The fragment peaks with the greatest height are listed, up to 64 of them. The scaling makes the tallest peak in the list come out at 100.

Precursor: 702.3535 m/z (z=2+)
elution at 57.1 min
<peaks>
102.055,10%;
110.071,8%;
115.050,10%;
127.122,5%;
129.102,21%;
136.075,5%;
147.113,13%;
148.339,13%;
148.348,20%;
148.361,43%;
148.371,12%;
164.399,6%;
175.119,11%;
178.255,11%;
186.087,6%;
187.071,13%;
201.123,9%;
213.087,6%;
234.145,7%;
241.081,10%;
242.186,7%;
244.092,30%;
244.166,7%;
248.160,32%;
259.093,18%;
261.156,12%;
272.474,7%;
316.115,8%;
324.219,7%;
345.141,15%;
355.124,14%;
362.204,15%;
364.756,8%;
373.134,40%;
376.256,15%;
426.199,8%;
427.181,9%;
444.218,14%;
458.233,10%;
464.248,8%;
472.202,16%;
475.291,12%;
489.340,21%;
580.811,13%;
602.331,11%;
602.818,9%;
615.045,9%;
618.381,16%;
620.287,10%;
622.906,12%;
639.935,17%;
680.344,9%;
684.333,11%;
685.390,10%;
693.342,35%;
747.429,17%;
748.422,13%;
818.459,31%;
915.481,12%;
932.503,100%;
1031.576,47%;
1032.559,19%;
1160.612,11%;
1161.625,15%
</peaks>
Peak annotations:
y1: 147.11
y2: 248.16
y3: 376.26
y4: 489.34
y5: 618.38
y6: 747.43
y7: 818.46
y8: 932.50
y9: 1031.58
y10: 1160.61
y10++: 580.81
b2: 115.05
b3: 244.09
b4: 373.13
b5: 472.20
y1-H2O: 129.10
y8-NH3: 915.48
b4-H2O: 355.12
a4: 345.14
parent-H2O++: 693.34
internal NA: 186.09
internal GE: 187.07
internal EE-H2O: 241.08
internal LK: 242.19
internal EE: 259.09
internal GEE: 316.12
immonium E: 102.06
y10 isotope: 1161.63
Potential peptides:
1. GGEEVNAEELKTK - 99%
Modifications: none
Calculated monoisotopic mass: 1402.6940 Da
Precursor mass error: -1.1 ppm
Explained intensity: 60%
Measured neutral mass: 1402.692 Da
Cleavage: one end was not made by the enzyme
Order taken from the database: none

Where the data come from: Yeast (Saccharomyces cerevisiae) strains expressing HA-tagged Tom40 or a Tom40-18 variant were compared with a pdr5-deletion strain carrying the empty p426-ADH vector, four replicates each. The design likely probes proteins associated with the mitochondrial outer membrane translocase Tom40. The sample: organism: Saccharomyces cerevisiae. The protease here was trypsin. Fragmentation = HCD.